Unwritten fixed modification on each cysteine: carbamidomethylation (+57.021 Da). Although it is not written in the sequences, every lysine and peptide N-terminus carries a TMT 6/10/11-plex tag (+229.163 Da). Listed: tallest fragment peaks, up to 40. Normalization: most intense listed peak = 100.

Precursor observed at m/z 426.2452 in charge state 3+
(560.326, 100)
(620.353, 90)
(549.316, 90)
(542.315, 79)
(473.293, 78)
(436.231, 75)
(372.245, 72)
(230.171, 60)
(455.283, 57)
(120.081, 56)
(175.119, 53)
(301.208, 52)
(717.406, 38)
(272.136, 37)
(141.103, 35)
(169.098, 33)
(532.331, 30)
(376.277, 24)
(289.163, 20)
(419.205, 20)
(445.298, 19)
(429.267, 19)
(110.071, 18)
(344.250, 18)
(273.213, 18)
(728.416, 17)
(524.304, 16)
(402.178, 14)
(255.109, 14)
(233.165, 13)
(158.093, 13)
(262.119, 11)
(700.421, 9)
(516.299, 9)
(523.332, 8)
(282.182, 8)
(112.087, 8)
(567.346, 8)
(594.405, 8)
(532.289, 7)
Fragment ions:
  175.12 y1
  289.16 y2
  436.23 y3
  549.32 y4
  620.35 y5
  717.41 y6
  301.21 b1
  372.25 b2
  473.29 b3
  560.33 b4
  728.42 b6
  158.09 y1-NH3
  272.14 y2-NH3
  419.21 y3-NH3
  532.29 y4-NH3
  455.28 b3-H2O
  542.32 b4-H2O
  273.21 a1
  344.25 a2
  445.30 a3
  532.33 a4
  700.42 a6
  141.10 internal-PA-CO
  169.10 internal-PA
  262.12 internal-FN
  282.18 internal-PAL
  112.09 R-NH3 immonium
  120.08 F immonium
  230.17 tag ion
Potential peptides: {"AATSPALFNR": "very high, 99%"}
Modifications: only the fixed ones | Chemical formula: C54[13C]4H94N15[15N]O16 | Calculated mass: 1275.7138 Da | Error: -0.0 ppm | Share of listed intensity explained: 89% | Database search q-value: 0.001 | Protein: Cytoplasmic dynein 1 heavy chain 1 (DYNC1H1, Q14204) | Protein's organism: Homo sapiens | Residues whose order the peaks leave open: none

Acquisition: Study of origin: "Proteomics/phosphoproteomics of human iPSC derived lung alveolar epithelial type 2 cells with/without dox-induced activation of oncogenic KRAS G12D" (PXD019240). The biological material was derived from Homo sapiens. Sample conditions: strain: iPSC line with NKX2-1 GFP and SFTPC tdTomato reporters; material: iPSC-derived alveolar epithelial type 2 cells; genotype: doxycycline-inducible KRAS G12D in AAVS1; extract: whole proteome; tmt mix: doxycycline vs vehicle. Protein cleavage by trypsin. Acquisition instrument: Q Exactive HF-X. Fragments with a clear isotope pattern were recalculated as singly charged ions.